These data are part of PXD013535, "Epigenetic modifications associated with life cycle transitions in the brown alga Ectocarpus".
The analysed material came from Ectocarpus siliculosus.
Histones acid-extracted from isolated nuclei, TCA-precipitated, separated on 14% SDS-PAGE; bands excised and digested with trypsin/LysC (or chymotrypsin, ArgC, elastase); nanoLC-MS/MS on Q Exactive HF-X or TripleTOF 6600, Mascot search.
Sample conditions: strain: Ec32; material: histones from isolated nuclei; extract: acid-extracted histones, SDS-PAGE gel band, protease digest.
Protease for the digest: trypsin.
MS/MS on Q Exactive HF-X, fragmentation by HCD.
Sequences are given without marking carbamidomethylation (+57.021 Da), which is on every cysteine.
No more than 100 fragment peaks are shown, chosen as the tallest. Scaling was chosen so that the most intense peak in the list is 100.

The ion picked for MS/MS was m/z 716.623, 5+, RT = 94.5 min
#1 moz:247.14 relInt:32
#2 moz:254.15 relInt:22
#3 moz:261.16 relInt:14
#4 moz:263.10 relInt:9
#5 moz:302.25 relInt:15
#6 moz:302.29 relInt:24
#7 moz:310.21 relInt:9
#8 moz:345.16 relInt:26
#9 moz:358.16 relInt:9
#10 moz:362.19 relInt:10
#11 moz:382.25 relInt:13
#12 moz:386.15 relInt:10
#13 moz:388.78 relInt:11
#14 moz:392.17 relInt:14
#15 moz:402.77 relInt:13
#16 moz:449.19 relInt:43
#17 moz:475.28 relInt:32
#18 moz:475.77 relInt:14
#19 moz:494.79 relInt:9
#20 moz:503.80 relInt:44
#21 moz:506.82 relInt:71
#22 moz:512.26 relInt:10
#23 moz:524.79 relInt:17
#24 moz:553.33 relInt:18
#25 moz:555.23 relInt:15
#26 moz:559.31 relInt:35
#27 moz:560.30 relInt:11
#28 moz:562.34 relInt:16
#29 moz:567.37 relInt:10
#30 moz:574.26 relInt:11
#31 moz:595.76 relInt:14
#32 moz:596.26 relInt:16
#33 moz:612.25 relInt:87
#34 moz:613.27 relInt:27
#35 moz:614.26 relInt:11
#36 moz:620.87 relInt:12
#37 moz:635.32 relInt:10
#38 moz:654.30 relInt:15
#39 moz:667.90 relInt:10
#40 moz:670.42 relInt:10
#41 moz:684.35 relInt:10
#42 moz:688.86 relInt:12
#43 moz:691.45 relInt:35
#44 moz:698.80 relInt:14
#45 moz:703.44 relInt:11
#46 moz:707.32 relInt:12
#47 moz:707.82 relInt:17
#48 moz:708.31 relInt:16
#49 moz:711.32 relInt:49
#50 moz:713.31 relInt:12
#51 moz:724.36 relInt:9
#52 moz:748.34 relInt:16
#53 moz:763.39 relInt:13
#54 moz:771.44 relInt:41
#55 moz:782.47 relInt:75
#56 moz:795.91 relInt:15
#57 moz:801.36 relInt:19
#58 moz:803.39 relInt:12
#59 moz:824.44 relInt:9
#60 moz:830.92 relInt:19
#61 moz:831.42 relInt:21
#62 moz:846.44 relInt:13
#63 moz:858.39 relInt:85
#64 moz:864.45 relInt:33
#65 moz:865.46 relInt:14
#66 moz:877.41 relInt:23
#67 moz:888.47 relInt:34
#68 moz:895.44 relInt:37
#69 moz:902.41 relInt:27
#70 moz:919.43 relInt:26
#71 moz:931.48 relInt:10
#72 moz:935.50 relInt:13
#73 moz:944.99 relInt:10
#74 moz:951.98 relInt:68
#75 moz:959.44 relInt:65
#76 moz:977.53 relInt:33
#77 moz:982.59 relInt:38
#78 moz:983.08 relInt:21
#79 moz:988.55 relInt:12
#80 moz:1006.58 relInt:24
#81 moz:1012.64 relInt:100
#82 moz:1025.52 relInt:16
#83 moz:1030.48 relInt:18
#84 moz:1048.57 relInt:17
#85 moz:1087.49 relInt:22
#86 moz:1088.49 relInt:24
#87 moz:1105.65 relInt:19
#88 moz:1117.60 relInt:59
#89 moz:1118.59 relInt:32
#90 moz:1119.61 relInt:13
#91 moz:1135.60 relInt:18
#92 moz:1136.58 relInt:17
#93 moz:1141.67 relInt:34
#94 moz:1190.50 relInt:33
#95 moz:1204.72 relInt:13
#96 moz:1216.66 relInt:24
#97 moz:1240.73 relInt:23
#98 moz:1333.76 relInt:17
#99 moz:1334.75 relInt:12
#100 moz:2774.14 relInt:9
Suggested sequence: IGQVHLDTLASVPGVKPVIISDVVEPVLKVVTEK (0.90)
Mods: none
Formula: C164H280N40O48
Matched intensity: 31%
Backbone bonds with an ion: 13 of 33
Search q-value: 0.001
From protein: Oxidoreductase, NAD-binding, myo-inositol 2-dehydrogenase (Esi_0110_0059, D7FHR9)
Taxon: Ectocarpus siliculosus
Order not shown by the fragments: I1-D7, P13-K16, P17-I20, S21-D22, P26-L28, K29-K34
Matched peaks: y9 at 1012.64, y22+++ at 782.47, y9++ at 506.82, b11-H2O at 1117.60, y14++ at 771.44, y18++ at 982.59, b11-H2O++ at 559.31, y10 at 1141.67, b8 at 864.45, b9 at 977.53, b11-NH3 at 1118.59, b12-H2O at 1216.66, y11 at 1240.73, b11 at 1135.60, b10 at 1048.57, b10++ at 524.79, y10-H2O++ at 562.34, b7 at 763.39, b8-H2O at 846.44, y11++ at 620.87, y6 at 703.44, y12++ at 670.42